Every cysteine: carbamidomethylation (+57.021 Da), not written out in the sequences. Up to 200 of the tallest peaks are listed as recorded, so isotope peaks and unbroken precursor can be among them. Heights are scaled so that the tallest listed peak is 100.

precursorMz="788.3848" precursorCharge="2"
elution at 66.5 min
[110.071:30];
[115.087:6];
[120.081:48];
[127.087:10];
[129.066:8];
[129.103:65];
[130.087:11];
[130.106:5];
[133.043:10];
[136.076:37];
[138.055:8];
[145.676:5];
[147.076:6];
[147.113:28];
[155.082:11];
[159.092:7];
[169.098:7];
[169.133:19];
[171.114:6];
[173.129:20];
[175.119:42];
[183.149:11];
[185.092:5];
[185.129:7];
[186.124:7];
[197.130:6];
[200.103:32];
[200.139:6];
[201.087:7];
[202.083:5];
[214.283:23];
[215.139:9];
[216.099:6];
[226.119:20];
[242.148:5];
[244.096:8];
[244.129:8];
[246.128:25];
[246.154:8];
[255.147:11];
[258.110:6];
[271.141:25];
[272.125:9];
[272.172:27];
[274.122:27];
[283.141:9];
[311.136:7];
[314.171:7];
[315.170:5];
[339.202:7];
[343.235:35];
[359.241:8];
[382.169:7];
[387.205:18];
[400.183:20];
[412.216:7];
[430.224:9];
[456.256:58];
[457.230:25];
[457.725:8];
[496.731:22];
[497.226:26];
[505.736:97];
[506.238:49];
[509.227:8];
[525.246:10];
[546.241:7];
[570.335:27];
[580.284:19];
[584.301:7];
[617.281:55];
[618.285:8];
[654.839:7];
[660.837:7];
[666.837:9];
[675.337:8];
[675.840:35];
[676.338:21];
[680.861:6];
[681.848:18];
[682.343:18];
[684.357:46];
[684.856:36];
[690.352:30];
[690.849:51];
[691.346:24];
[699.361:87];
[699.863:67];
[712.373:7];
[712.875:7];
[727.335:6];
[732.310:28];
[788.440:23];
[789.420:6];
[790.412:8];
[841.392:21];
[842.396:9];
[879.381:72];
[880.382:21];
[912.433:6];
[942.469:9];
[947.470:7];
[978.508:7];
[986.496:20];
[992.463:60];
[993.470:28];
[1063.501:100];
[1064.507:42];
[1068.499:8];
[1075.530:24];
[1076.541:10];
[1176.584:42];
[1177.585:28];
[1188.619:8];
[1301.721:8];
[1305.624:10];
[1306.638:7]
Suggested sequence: GAAAEIALFDACNPR
Confidence in the match: confident, 99%
Lower-ranked matches: none close
Elemental formula: C67H106N20O22S
Monoisotopic mass: 1574.7511 Da
Matched intensity: 34%
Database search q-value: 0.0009
Neutral mass: 1574.755 Da
Order not shown by the fragments: G1-A2, C12-N13
Assignments: 120.081 [F immonium]; 129.066 [b_2]; 133.043 [C(cam) immonium]; 175.119 [y_1]; 200.103 [b_3]; 255.147 [y_2-17]; 271.141 [b_4]; 272.125 [internal AAE]; 272.172 [y_2]; 314.171 [internal AEI]; 382.169 [b_5-18]; 400.183 [b_5]; 496.731 [y_8^2+]; 546.241 [y_4]; 580.284 [y_10-17^2+]; 584.301 [b_7]; 617.281 [y_5]; 618.285 [y_5 M+1]; 732.310 [y_6]; 879.381 [y_7]; 880.382 [y_7 M+1]; 992.463 [y_8]; 993.470 [y_8 M+1]; 1063.501 [y_9]; 1064.507 [y_9 M+1]; 1176.584 [y_10]; 1177.585 [y_10 M+1]; 1305.624 [y_11]; 1306.638 [y_11 M+1]

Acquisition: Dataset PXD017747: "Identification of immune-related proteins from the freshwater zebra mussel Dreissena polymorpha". This sample is of Dreissena polymorpha origin. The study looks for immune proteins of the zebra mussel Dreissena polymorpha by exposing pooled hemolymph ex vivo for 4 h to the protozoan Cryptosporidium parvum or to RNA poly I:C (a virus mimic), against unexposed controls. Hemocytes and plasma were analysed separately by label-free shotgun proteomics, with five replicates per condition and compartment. Digestion: trypsin. Acquisition instrument: Q Exactive HF.